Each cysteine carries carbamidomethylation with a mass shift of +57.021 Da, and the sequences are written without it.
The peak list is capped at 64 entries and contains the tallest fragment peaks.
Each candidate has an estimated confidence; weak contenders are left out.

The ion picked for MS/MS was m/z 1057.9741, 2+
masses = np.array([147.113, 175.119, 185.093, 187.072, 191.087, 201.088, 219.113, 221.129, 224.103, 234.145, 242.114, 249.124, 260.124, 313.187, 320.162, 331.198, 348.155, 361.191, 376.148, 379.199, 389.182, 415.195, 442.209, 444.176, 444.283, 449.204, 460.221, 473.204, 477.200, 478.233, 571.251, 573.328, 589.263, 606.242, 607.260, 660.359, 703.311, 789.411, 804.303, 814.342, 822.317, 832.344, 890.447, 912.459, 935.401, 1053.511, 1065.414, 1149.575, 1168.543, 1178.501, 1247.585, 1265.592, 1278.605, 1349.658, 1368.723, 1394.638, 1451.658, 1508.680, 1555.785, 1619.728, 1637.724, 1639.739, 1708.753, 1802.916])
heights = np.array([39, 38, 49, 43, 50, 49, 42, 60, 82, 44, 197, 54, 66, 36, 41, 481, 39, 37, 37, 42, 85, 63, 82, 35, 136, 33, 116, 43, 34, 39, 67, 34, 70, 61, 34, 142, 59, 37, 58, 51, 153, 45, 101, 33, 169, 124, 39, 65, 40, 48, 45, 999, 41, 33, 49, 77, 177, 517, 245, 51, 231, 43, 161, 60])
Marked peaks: 147.113 = y1 | 185.093 = internal-PS | 187.072 = internal-EG | 201.088 = internal-AE | 219.113 = internal-FA | 221.129 = internal-TF-CO | 234.145 = y2 | 242.114 = b3-H2O | 249.124 = internal-TF | 260.124 = b3 | 313.187 = y3-H2O | 320.162 = internal-TFA | 331.198 = y3 | 348.155 = internal-FAE | 389.182 = b4-H2O | 444.283 = y4 | 449.204 = internal-TFAE | 460.221 = b5-H2O | 477.200 = internal-PDYT | 478.233 = b5 | 573.328 = y5 | 589.263 = b6-H2O | 606.242 = internal-PDYTE | 660.359 = y6 | 703.311 = b8-H2O | 832.344 = b9-H2O | 890.447 = y8 | 1053.511 = y9 | 1168.543 = y10 | 1247.585 = y11-H2O | 1265.592 = y11 | 1394.638 = y12 | 1451.658 = y13 | 1508.680 = y14 | 1619.728 = y15-H2O | 1637.724 = y15 | 1708.753 = y16
Putative peptide: GTTFAEGGEPDYTESELPSK (very high, 99%)
Molecular formula: C91H135N21O37; Calculated mass: 2113.9328 Da; Precursor error: +0.4 ppm; Share of listed intensity explained: 73%; Backbone bonds with an ion: 16 of 19; Species: Streptomyces rimosus; Precursor neutral mass: 2113.934 Da

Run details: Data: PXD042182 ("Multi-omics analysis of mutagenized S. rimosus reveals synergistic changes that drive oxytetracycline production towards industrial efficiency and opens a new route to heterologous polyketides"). The sample was obtained from Streptomyces rimosus subsp. rimosus. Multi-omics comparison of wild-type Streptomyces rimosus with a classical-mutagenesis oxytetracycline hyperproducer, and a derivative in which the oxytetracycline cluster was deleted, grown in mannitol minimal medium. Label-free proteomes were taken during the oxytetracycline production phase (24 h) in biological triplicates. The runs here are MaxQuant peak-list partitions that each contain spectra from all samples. Recorded for this sample: material: cells. Peptides were generated by digestion with trypsin. Mass spectrometer: Q Exactive HF. Fragment peaks have been charge-reduced to 1+ wherever their charge could be determined.